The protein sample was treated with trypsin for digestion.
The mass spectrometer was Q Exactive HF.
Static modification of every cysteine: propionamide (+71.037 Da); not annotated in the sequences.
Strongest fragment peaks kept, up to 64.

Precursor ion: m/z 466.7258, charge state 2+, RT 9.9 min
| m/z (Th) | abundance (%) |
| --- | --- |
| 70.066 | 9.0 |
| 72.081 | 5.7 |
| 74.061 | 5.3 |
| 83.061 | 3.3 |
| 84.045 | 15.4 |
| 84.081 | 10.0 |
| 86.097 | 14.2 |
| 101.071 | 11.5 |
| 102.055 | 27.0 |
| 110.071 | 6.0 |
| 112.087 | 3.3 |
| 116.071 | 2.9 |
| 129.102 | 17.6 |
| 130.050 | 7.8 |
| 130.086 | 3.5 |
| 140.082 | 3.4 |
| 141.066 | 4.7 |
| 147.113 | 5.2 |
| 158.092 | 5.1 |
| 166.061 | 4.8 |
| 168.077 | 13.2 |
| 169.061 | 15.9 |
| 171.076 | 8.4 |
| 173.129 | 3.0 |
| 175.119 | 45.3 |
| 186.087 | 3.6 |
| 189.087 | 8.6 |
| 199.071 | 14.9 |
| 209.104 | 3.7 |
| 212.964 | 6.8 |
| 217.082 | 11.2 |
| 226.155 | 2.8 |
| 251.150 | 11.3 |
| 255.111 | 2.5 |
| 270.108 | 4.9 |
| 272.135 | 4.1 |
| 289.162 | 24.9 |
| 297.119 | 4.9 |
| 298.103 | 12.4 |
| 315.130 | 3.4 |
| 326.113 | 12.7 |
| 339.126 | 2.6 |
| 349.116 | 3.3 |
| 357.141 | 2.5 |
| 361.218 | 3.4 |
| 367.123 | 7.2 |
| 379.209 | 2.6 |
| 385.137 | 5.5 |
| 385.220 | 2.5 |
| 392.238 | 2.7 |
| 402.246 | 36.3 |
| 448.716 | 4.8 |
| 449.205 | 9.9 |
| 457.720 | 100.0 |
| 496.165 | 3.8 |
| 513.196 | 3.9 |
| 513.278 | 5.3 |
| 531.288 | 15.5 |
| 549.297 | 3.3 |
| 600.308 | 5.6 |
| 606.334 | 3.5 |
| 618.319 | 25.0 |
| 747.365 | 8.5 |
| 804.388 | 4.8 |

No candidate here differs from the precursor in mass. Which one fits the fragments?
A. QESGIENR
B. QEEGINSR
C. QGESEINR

C (QGESEINR). Tally of matched b and y ions: 4 for A, 2 for B and 9 for C.

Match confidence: 99%
Fragment matches:
- imm E-H2O, 84.045
- imm L/I, 86.097
- a1, 101.071
- imm E, 102.055
- imm R-NH3, 112.087
- a2, 158.092
- b2-H2O, 168.077
- b2-NH3, 169.061
- y1, 175.119
- b2, 186.087
- internal ES-CO, 189.087
- internal ES-H2O, 199.071
- internal ES, 217.082
- y2-NH3, 272.135
- y2, 289.162
- b3-H2O, 297.119
- b3-NH3, 298.103
- b3, 315.130
- b4-NH3, 385.137
- y3-NH3, 385.220
- y3, 402.246
- precursor-H2O^2, 457.720
- b5-H2O, 513.196
- y4-H2O, 513.278
- y4, 531.288
- y5-H2O, 600.308
- y5, 618.319
- y6, 747.365
- y7, 804.388